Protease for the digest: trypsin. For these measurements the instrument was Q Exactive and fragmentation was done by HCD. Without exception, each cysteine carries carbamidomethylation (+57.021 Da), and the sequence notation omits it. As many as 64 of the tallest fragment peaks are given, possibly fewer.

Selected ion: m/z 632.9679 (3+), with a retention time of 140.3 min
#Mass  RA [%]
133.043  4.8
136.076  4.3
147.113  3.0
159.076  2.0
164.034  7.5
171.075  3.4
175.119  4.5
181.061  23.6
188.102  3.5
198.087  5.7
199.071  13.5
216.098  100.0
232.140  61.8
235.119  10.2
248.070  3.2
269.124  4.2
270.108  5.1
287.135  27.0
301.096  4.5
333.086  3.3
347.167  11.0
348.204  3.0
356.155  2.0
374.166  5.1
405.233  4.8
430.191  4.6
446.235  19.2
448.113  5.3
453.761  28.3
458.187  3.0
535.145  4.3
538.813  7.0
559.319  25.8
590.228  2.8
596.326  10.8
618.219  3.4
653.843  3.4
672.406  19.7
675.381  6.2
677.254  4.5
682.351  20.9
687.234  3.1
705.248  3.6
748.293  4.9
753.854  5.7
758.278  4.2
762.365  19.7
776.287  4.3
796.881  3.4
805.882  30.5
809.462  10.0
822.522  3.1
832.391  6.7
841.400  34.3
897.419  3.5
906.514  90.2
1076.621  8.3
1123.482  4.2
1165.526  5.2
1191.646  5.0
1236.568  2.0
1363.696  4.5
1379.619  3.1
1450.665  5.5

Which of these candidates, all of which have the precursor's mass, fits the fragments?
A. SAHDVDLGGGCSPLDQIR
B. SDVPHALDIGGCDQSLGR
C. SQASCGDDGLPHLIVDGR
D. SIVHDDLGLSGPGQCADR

C, which is SQASCGDDGLPHLIVDGR. Matched b and y ions per candidate: 2 for A, 2 for B, 23 for C and 1 for D.

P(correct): 99%
Matched peaks: 133.043 imm(C(cam)), 159.076 internal AS, 175.119 y1, 188.102 a2, 198.087 b2-H2O, 199.071 b2-NH3, 216.098 b2, 232.140 y2, 235.119 internal PH, 248.070 internal SC, 269.124 b3-H2O, 270.108 b3-NH3, 287.135 b3, 333.086 internal CGD, 347.167 y3, 348.204 internal LPH, 356.155 b4-H2O, 374.166 b4, 405.233 y7^2+, 446.235 y4, 448.113 internal CGDD, 453.761 y8^2+, 538.813 y10^2+, 559.319 y5, 596.326 y11^2+, 653.843 y12^2+, 672.406 y6, 675.381 internal PHLIVD, 682.351 y13^2+, 753.854 y14-NH3^2+, 762.365 y14^2+, 796.881 y15-H2O^2+, 805.882 y15^2+, 809.462 y7, 832.391 y16-H2O^2+, 841.400 y16^2+, 906.514 y8, 1076.621 y10, 1191.646 y11, 1363.696 y13